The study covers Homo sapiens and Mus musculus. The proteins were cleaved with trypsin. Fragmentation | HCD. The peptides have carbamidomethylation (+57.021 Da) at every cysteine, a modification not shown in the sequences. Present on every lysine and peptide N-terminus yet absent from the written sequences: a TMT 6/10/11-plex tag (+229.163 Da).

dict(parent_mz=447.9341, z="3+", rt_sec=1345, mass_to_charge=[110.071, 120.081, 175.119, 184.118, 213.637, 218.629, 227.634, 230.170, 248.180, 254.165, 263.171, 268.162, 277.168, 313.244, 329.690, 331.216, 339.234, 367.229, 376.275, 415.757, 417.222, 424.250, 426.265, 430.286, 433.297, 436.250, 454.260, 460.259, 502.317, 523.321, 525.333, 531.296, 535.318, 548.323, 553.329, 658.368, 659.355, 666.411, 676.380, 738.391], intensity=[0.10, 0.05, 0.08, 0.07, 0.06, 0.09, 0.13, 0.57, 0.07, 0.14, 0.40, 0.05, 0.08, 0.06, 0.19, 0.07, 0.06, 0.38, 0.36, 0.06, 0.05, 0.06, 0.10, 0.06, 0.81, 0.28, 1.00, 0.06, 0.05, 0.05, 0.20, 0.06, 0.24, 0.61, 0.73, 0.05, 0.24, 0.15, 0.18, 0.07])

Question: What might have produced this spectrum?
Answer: HSVIQN[+0.9840]GK
Confidence: secure, 99%

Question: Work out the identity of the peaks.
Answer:
ion	m/z
b2	454.260
y2	433.297
b3	553.329
y3	548.323
whole tag	230.170
b1	367.229
y1	376.275
b2-H2O	436.250
y4-NH3	659.355
b3-H2O	535.318
a3	525.333
y4	676.380
b4	666.411
b2²⁺	227.634
immonium H	110.071
a2	426.265
b2-H2O²⁺	218.629
b3²⁺	277.168
b1²⁺	184.118
a1	339.234
y3-NH3	531.296
b3-H2O²⁺	268.162
y4-H2O	658.368